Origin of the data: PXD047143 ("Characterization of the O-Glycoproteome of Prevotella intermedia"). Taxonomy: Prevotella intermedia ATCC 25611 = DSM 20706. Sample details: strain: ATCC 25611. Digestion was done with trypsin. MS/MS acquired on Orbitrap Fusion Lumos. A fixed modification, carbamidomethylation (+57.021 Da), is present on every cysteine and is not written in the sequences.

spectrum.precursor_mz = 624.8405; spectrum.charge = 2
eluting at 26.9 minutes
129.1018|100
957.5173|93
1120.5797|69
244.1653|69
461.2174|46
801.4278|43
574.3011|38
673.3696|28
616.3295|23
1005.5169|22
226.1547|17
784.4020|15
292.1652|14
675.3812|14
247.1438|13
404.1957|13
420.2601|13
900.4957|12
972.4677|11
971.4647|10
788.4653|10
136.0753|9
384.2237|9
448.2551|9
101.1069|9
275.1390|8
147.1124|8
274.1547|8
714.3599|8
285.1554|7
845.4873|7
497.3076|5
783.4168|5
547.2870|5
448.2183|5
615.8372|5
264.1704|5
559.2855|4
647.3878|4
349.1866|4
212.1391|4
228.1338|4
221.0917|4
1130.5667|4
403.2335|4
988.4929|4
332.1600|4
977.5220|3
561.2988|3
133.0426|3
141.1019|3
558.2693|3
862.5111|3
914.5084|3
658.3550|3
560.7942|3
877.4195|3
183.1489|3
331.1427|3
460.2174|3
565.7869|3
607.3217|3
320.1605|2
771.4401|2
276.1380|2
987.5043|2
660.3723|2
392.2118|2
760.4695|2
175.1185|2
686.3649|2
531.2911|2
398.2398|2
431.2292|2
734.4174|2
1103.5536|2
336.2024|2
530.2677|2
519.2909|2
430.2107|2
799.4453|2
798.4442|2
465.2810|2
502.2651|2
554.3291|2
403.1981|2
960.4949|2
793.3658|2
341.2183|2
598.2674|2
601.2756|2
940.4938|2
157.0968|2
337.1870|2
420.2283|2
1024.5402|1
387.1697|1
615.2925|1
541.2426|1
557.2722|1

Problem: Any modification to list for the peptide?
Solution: None to report.

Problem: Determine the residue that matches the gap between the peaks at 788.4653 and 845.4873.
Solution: They sit 57.0220 apart, and that matches glycine (G) (residue mass 57.0215).

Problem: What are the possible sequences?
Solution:
* KYGVQVIGCPK 0.99

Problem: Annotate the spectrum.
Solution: a1 101.1069; y1-18 129.1018; imm. C(cam) 133.0426; imm. Y 136.0753; y1 147.1124; GV internal 157.0968; YG internal 221.0917; y2-18 226.1547; VQ internal 228.1338; y2 244.1653; a2 264.1704; b2-18 274.1547; b2-17 275.1390; GVQ internal 285.1554; b2 292.1652; YGV internal 320.1605; IGC internal 331.1427; b3-17 332.1600; y6^2+ 337.1870; QVI internal 341.2183; b3 349.1866; GVQV internal 384.2237; y3-17 387.1697; QVIG internal 398.2398; y3 404.1957; a4 420.2601; VIGC internal 430.2107; b4-17 431.2292; YGVQ internal 448.2183; b4 448.2551; y4 461.2174; y5-17 557.2722; b5-17 559.2855; y10^2+ 560.7942; y10^2+ isotope 561.2988; y5 574.3011; precursor-18^2+ 615.8372; precursor-17^2+ 616.3295; a6 647.3878; b6-17 658.3550; y6 673.3696; b6 675.3812; a7 760.4695; b7-17 771.4401; y7-17 784.4020; b7 788.4653; y7 801.4278; b8 845.4873; y8 900.4957; y9-17 940.4938; y9 957.5173; a9 977.5220; b9-18 987.5043; b9-17 988.4929; b9 1005.5169; y10-17 1103.5536; y10 1120.5797

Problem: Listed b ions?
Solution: b2, b3, b4, b6, b7, b8 and b9.

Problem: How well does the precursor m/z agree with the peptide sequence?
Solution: The mass error is -2.5 ppm, as the calculated m/z is 624.8421.

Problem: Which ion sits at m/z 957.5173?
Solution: Ion y9 is the peak at m/z 957.5173: the last 9 residues (GVQVIGCPK), charge 1+.